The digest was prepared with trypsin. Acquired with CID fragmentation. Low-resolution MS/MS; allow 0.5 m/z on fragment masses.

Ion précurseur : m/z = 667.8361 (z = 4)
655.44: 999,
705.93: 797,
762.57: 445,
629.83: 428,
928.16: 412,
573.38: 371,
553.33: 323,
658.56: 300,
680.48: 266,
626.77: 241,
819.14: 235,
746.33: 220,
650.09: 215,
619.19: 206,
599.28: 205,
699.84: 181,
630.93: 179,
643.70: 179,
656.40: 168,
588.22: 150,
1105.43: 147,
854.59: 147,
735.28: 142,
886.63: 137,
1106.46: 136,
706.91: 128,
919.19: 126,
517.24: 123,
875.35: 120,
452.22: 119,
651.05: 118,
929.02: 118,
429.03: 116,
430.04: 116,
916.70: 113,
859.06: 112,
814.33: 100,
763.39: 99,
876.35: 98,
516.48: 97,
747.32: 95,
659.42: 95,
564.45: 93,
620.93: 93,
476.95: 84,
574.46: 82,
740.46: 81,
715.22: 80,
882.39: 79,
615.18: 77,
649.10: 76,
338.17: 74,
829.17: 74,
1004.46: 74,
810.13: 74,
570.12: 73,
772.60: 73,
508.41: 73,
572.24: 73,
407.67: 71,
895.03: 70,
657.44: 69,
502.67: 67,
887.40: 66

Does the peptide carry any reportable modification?
No reportable modification.

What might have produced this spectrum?
HDGQNYVFALLTGYHDPPAGVQIR [very strong, 99%]

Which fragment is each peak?
655.44 y_12++
705.93 y_13++
762.57 y_14++
629.83 b_11++
928.16 y_17++
573.38 b_10++ or b_15+++
680.48 b_12++
819.14 y_15++
619.19 y_17+++
699.84 b_19+++ or b_13-H2O++
854.59 y_16++
916.70 b_16++
859.06 b_15++
814.33 b_7+
476.95 y_9++
740.46 y_7+
715.22 b_6+
810.13 y_15-H2O++
570.12 y_16+++
572.24 y_5+
407.67 b_7++

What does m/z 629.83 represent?
m/z 629.83 represents b_11++, namely the first 11 residues (HDGQNYVFALL), charge 2+.

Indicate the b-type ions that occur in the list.
b6, b7, b11, b12, b15 and b16.

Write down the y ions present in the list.
y5, y7, y9, y12, y13, y14, y15, y16 and y17.